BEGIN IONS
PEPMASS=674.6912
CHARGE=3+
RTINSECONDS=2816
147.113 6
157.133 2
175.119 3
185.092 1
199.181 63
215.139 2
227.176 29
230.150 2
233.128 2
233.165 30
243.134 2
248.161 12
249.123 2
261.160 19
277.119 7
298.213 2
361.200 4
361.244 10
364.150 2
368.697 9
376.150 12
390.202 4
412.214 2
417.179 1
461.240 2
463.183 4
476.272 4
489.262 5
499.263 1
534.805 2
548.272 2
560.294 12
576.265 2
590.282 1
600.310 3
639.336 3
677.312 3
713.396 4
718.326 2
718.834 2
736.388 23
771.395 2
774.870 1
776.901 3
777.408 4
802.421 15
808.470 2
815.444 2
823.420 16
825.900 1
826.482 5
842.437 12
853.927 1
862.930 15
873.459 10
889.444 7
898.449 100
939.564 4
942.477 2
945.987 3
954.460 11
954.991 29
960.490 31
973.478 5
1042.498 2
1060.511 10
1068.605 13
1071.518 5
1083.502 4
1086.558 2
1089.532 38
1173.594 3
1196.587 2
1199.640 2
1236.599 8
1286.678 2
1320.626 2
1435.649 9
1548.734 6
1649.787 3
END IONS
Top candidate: ILAGDRVTLEMSPYDLTK
Posterior probability: 99%
Monoisotopic mass: 2021.0503 Da; Share of listed intensity explained: 60%; Bonds covered: 14 of 17; Species: Cupriavidus necator; Measured neutral mass: 2021.052 Da; Order not fixed by the main ion series: G4-D5, R6-T8
Annotated peaks:
mz,ion
147.113,y1
248.161,y2
361.244,y3
476.272,y4
639.336,y5
736.388,y6
368.697,y6^2+
823.420,y7
412.214,y7^2+
954.460,y8
1083.502,y9
1196.587,y10
776.901,y13^2+
862.930,y15^2+
898.449,y16^2+
954.991,y17^2+
227.176,b2
298.213,b3
826.482,b8
939.564,b9
1068.605,b10
534.805,b10^2+
1199.640,b11
1286.678,b12
230.150,y2-18
590.282,y10-17^2+
825.900,y14-17^2+
853.927,y15-18^2+
889.444,y16-18^2+
945.987,y17-18^2+
808.470,b8-18
199.181,a2
185.092,int SP
215.139,int TL
243.134,int LE
376.150,int PYD
463.183,int SPYD
777.408,y13^2+ M+1
Looks chimeric with: IFESAELAQWR [z=2] - y1 175.119, b2 261.160, y2 361.200, b3 390.202, b5 548.272, y4 560.294, b6 677.312, y6 802.421, y7 873.459, y8 960.490, y9 1089.532, y10 1236.599

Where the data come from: Source species: Cupriavidus necator H16. Recorded for this sample: strain: H16 (DSM 428); genome: GCA_000009285.2; material: whole cells; setting: chemostat steady state; medium: minimal medium, ammonium limitation (fructose carbon source); dilution rate: 0.25 per hour. Peptides were produced with trypsin as the protease. The spectra come from Q Exactive HF, and fragmentation was by HCD.